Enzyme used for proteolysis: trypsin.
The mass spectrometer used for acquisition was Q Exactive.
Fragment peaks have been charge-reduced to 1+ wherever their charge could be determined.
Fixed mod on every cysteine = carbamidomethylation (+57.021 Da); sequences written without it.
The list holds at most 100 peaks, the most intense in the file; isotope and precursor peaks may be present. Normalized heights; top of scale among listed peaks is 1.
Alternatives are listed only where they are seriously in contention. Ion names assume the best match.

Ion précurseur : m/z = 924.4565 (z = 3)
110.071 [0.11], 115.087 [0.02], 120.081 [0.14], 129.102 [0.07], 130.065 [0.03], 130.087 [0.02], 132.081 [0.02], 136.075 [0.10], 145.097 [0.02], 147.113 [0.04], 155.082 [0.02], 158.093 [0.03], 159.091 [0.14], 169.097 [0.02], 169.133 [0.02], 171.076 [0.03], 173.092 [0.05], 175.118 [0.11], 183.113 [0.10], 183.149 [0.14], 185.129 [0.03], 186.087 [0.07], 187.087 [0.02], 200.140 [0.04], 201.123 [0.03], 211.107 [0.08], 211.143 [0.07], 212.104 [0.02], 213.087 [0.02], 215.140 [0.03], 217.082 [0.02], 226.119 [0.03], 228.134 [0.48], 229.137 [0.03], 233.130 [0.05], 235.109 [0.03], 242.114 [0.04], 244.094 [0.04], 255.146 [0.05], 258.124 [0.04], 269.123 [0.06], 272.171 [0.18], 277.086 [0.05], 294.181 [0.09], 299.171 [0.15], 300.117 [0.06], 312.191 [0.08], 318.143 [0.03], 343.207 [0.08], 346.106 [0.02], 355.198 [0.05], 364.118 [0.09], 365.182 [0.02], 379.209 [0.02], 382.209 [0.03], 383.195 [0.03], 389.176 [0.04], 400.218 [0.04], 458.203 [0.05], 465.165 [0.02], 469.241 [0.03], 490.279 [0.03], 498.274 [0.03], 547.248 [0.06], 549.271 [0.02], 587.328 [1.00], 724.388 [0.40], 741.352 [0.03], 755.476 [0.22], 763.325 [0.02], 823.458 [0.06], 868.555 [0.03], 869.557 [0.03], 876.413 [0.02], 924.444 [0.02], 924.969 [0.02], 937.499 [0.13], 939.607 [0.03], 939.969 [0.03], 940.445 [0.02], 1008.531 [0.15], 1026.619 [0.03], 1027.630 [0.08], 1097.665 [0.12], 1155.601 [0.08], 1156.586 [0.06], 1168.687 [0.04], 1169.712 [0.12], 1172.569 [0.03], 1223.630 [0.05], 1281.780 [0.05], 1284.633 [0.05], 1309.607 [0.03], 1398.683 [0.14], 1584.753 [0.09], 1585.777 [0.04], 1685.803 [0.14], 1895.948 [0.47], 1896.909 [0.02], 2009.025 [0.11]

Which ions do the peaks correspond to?
- imm H, 110.071
- imm F, 120.081
- internal AT-CO, 145.097
- internal AT-H2O, 155.082
- y1-NH3, 158.093
- imm W, 159.091
- internal AP, 169.097
- internal AT, 173.092
- y1, 175.118
- internal LP-CO, 183.149
- internal NA, 186.087
- a2, 200.140
- b2-NH3, 211.107
- internal LP, 211.143
- internal IT, 215.140
- internal SE, 217.082
- b2, 228.134
- b2 13C, 229.137
- internal NE, 244.094
- y2-NH3, 255.146
- y2, 272.171
- internal EM[+15.9949], 277.086
- internal PIT-H2O, 294.181
- b3, 299.171
- internal PIT, 312.191
- y3, 343.207
- internal SEM[+15.9949]-H2O, 346.106
- internal SEM[+15.9949], 364.118
- b4-H2O, 382.209
- b4-NH3, 383.195
- b4, 400.218
- internal TSEM[+15.9949], 465.165
- b5-H2O, 469.241
- y4, 490.279
- y5, 587.328
- y6, 724.388
- internal PITWNE, 741.352
- b7, 763.325
- y7, 823.458
- b8, 876.413
- y8, 937.499
- y16-NH3(2+), 939.969
- y9, 1008.531
- y10, 1155.601
- y11, 1284.633
- y12, 1398.683
- y13, 1584.753
- y14, 1685.803
- y16, 1895.948
- y17, 2009.025

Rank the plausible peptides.
* LNATSEM[+15.9949]LPITWNEFANVHPFAPR	99%

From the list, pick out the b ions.
b2, b3, b4, b7 and b8.

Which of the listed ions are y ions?
y1, y2, y3, y4, y5, y6, y7, y8, y9, y10, y11, y12, y13, y14, y16 and y17.

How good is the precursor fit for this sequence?
The m/z should be 924.4585 in theory, so the error is -2.2 ppm.